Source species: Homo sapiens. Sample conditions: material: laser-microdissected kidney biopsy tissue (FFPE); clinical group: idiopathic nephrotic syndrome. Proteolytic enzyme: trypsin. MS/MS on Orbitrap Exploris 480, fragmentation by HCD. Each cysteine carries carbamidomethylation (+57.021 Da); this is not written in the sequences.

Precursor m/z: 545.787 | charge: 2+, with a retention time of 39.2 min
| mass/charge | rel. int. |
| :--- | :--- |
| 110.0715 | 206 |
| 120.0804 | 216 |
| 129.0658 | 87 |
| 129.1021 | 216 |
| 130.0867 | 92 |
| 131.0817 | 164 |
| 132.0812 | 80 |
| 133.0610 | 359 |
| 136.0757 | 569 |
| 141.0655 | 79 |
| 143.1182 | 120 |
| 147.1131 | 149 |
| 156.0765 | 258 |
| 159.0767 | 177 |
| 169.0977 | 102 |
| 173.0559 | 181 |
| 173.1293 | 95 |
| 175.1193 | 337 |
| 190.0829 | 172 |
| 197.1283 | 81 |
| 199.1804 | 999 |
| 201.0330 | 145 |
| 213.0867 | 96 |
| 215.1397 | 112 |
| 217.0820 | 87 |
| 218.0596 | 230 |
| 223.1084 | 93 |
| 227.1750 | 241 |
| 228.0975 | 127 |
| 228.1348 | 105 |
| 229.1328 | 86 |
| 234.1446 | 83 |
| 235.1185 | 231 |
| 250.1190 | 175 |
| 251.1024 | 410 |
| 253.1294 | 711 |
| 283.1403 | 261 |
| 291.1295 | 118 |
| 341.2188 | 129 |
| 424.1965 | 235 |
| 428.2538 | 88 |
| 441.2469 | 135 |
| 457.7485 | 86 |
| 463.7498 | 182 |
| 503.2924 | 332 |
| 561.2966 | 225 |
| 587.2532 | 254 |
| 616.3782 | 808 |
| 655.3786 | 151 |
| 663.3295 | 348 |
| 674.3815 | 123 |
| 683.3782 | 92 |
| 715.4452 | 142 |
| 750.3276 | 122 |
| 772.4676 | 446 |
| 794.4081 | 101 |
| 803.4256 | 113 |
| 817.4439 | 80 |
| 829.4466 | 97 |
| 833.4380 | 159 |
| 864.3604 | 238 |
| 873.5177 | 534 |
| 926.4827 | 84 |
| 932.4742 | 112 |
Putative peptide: GCTGVITLNR [99%]
Modified residues: only the fixed ones | Chemical formula: C44H79N15O15S | Explained intensity: 22% | Source protein: 3-hydroxyisobutyryl-CoA hydrolase, mitochondrial (HIBCH, Q6NVY1) | Protein positions: 44-53 | Organism: Homo sapiens | Order taken from the database: G1-C2, T7-N9
Ion assignments:
175.1193,y1+
218.0596,b2+
428.2538,y8-H2O++
503.2924,y4+
616.3782,y5+
715.4452,y6+
772.4676,y7+
873.5177,y8+